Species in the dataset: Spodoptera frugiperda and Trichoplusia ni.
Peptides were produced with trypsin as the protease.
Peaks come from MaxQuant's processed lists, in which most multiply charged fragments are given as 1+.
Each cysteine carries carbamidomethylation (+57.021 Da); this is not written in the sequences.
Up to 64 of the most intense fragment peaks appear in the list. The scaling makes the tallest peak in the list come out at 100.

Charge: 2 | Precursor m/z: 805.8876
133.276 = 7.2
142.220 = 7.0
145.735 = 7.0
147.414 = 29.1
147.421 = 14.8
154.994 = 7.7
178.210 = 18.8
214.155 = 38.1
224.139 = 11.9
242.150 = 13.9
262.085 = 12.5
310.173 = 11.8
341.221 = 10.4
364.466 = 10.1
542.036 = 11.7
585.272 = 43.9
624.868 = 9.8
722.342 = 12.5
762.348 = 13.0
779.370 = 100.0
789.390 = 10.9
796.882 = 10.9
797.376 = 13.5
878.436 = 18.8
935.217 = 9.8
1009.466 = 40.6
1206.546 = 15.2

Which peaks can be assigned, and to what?
y2 +YK	310.17
y6	722.34
y7 +G	779.37
y8 +V	878.44
y9 +M	1009.47
b2 +QL	242.15
b3 +V	341.22
y7-NH3	762.35
b2-H2O	224.14
b5-NH3	585.27
a2	214.16
p-H2O^2	796.88
p-NH3^2	797.38
internal-NM[+15.9949]	262.09

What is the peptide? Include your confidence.
QLVNM[+15.9949]MVGPNNSYK
Certainty: 0.98

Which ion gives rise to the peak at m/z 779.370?
At m/z 779.370: y7, corresponding to the last 7 residues (GPNNSYK), charge 1+.

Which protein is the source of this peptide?
Uncharacterized protein LOC113506337 isoform X1 (LOC113506337, A0A7E5WXF5, Trichoplusia ni), residues 155 to 168 (not unique: other genes encoding it, 1).

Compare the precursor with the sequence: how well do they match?
Using the theoretical m/z of 805.8869, one obtains an error of +0.9 ppm.